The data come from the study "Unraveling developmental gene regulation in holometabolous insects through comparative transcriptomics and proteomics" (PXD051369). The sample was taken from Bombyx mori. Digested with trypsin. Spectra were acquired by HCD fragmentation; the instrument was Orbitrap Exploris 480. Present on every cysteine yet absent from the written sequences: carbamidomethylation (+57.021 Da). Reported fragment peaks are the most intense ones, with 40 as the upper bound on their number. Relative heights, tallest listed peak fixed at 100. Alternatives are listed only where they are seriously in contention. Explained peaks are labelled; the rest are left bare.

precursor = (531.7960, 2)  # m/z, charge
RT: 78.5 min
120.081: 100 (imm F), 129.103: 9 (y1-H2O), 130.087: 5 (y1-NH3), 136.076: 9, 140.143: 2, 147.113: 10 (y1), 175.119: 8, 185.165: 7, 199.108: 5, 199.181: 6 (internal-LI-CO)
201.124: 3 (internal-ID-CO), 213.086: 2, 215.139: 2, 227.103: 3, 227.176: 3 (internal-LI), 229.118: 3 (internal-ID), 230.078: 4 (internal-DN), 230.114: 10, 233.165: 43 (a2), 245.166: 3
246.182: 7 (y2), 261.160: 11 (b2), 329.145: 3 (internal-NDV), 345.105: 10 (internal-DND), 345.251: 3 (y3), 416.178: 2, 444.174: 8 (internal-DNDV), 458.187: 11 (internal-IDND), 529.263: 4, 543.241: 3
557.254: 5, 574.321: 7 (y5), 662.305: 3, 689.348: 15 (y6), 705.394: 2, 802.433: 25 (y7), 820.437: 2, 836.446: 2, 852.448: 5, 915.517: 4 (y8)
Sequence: FLIDNDVVK, probability 99%
Chemical formula: C49H79N11O15
Mass error: +1.6 ppm
Intensity explained: 79%
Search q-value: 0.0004
Stretches of unproven order: N5-D6